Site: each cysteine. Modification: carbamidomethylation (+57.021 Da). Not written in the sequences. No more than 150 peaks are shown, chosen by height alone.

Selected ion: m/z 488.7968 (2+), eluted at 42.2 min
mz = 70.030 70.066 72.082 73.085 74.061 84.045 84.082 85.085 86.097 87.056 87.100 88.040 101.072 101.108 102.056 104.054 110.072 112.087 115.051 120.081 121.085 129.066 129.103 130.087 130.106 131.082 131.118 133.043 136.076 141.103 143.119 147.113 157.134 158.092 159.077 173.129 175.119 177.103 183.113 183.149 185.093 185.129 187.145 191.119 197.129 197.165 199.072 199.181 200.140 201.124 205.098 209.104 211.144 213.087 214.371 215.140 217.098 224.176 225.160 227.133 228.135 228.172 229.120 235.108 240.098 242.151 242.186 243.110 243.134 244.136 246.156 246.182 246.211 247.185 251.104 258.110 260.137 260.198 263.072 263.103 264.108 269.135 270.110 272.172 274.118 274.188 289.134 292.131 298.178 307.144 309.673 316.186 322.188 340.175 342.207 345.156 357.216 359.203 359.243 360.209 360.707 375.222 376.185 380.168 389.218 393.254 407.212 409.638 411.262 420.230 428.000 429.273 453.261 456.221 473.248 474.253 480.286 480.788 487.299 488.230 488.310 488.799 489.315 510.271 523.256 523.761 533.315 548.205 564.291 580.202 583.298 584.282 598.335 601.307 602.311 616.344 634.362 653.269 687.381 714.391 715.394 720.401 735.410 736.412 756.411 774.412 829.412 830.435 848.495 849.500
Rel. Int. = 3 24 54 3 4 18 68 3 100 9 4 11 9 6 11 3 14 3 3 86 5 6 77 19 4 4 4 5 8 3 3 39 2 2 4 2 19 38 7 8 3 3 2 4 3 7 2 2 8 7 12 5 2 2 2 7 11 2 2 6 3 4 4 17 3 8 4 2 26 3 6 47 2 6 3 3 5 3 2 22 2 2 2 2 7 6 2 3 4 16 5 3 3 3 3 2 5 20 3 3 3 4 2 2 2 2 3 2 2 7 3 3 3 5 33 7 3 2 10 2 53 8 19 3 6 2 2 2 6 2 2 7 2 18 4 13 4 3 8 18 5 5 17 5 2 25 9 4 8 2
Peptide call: KLTTLLCK (99%)
Modifications: only the fixed ones
Molecular formula: C43H81N11O12S
Organism: Homo sapiens
Neutral mass: 975.579 Da
Order taken from the database: none
Fragment ions: 147.113 (y1) | 307.144 (y2) | 420.230 (y3) | 533.315 (y4) | 634.362 (y5) | 735.410 (y6) | 848.495 (y7) | 242.186 (b2) | 129.103 (y1-H2O) | 130.087 (y1-NH3) | 289.134 (y2-H2O) | 359.203 (y6-H2O++) | 224.176 (b2-H2O) | 225.160 (b2-NH3) | 101.108 (a1) | 480.286 (precursor-NH3++) | 488.799 (precursor++) | 298.178 (int LTT-H2O) | 316.186 (int LTT) | 429.273 (int LTTL) | 74.061 (T immonium) | 84.082 (K-NH3 immonium) | 86.097 (L/I immonium) | 133.043 (C(cam) immonium) | 85.085 (K-NH3 immonium iso1) | 87.100 (L/I immonium iso1) | 130.106 (y1-H2O iso1) | 480.788 (precursor-NH3++ iso1) | 736.412 (y6 iso1) | 849.500 (y7 iso1)
Probable co-eluting peptide: GFSAEQIAR [z=2] - 175.119 (y1) | 205.098 (b2) | 246.156 (y2) | 292.131 (b3) | 359.243 (y3) | 487.299 (y4) | 616.344 (y5) | 687.381 (y6) | 774.412 (y7)

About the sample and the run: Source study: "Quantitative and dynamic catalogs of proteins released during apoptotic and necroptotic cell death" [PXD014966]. The sample is from Homo sapiens. Experimental condition: time: 7 h; method: label-free. Protease used: trypsin. Which fragmentation method? HCD.